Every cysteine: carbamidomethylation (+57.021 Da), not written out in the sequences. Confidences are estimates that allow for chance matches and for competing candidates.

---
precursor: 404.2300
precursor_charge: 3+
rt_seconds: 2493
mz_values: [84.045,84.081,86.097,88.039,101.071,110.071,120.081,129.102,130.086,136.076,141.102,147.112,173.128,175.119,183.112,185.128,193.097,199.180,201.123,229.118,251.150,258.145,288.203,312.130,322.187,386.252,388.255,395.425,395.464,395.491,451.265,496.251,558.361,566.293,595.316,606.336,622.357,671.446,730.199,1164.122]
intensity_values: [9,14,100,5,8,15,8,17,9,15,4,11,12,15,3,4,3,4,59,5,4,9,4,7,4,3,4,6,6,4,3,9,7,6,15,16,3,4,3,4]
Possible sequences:
* DLSSHLAVIQK - 0.99
Formula: C53H91N15O17 | Calculated mass: 1209.6717 Da | Matched intensity: 67% | Backbone bonds with an ion: 5 of 10 | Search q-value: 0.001 | From protein: Syntaxin-12, putative (G4LZ54) | Species: Schistosoma mansoni | Observed mass: 1209.668 Da | Stretches of unproven order: D1-L2, S3-H5, A7-V8, I9-Q10
Peak assignments: 84.045 is Imm-Q-NH3; 84.081 is Imm-K-NH3; 86.097 is Imm-L/I; 88.039 is a1; 101.071 is Imm-Q; 110.071 is Imm-H; 129.102 is y1-H2O; 130.086 is y1-NH3; 147.112 is y1; 185.128 is internal LA; 201.123 is a2; 229.118 is b2; 251.150 is internal HL; 258.145 is y2-NH3; 312.130 is internal SSH; 322.187 is internal HLA; 388.255 is y3; 558.361 is y5; 671.446 is y6

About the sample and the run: The sample analysed here came from Schistosoma mansoni. Sample conditions: material: esophageal fragment of adult worm; time: adult, 45 days after mouse infection. The proteins were cleaved with trypsin. The data come from Q Exactive HF.